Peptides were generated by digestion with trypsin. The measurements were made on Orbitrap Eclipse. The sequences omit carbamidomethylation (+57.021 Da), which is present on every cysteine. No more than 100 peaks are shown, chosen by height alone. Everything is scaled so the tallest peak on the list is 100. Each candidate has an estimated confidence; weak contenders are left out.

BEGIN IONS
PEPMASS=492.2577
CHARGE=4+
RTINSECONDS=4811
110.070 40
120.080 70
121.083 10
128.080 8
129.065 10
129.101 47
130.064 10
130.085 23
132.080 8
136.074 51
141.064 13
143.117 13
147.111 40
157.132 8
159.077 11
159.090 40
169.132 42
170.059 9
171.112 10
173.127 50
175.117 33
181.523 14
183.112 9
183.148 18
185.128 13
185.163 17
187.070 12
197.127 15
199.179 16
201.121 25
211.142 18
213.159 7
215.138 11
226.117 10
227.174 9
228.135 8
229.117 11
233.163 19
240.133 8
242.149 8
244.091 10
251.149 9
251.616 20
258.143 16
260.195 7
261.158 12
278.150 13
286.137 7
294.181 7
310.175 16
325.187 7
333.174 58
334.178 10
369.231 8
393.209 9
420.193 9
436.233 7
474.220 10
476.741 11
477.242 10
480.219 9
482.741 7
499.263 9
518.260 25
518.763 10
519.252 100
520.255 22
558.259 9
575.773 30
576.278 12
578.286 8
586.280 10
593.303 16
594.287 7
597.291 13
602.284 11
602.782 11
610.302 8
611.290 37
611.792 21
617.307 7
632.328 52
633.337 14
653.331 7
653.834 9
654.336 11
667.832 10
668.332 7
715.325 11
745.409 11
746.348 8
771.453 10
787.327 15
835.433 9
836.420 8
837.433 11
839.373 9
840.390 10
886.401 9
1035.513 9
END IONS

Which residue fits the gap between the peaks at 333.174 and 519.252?
Spacing 186.078 -> tryptophan (W), residue mass 186.079.

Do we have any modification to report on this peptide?
None.

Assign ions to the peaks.
110.07 [H immonium]; 129.07 [b(2)]; 129.10 [y(1)-H2O]; 130.09 [y(1)-NH3]; 147.11 [y(1)]; 159.09 [W immonium]; 228.14 [b(3)]; 251.62 [y(4)-NH3²⁺]; 258.14 [y(2)-H2O]; 286.14 [internal AVD]; 333.17 [y(3)]; 334.18 [y(3) 13C]; 480.22 [b(5)]; 482.74 [b(9)²⁺]; 518.26 [b(10)²⁺]; 518.76 [b(10)²⁺ 13C]; 519.25 [y(4)]; 520.26 [y(4) 13C]; 575.77 [b(11)²⁺]; 576.28 [b(11)²⁺ 13C]; 593.30 [b(6)]; 602.28 [b(12)-H2O²⁺]; 602.78 [b(12)-NH3²⁺]; 611.29 [b(12)²⁺]; 611.79 [b(12)²⁺ 13C]; 632.33 [y(5)]; 633.34 [y(5) 13C]; 667.83 [b(13)²⁺]; 668.33 [b(13)²⁺ 13C]; 745.41 [y(6)]; 835.43 [b(8)]; 1035.51 [b(10)]

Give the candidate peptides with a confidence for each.
  GAVDHLKNEADALLWGEK (99%)

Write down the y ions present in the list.
y1, y3, y4, y5 and y6.

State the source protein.
Uncharacterized protein (TGME49_309600, A0A125YR84), residues 408 to 425.

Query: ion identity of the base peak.
The identity of the m/z 519.252 peak is y(4): the last 4 residues (WGEK), charge 1+.